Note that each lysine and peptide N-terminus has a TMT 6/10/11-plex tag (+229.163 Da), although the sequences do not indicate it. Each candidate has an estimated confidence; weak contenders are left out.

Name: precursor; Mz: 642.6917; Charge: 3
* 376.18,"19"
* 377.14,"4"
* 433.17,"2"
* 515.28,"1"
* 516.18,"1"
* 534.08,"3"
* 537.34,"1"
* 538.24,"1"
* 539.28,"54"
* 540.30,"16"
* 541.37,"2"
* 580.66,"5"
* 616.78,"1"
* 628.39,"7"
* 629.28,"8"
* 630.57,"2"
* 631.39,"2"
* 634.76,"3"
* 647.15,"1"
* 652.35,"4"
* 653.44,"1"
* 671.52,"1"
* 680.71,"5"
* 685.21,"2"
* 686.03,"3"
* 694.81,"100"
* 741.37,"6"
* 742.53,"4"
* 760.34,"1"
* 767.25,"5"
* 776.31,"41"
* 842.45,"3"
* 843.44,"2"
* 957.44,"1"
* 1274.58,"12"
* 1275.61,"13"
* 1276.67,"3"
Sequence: VWILTDDSDIYK
Conf.: near certain, 99%
Calculated monoisotopic mass: 1925.0552 Da
Precursor mass error: -1.0 ppm
Bond coverage: 8 of 11
Organism: Homo sapiens
Residues whose order the peaks leave open: V1-W2, D7-D9
Labelled peaks:
- y1, 376.18
- y2, 539.28
- y3, 652.35
- b2, 515.28
- b3, 628.39
- b4, 741.37
- b5, 842.45
- b6, 957.44
- b9, 1274.58
- b10(2+), 694.81
- b11(2+), 776.31
- b10-H2O(2+), 685.21
- y1 isotope, 377.14
- y2 isotope, 540.30
- y3 isotope, 653.44
- b5 isotope, 843.44

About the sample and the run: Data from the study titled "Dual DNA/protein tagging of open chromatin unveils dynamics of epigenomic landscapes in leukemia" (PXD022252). Source species: Homo sapiens. Digestion: trypsin. For these measurements the instrument was LTQ Orbitrap and fragmentation was done by CID. MS2 resolution: low (0.5 m/z tolerance).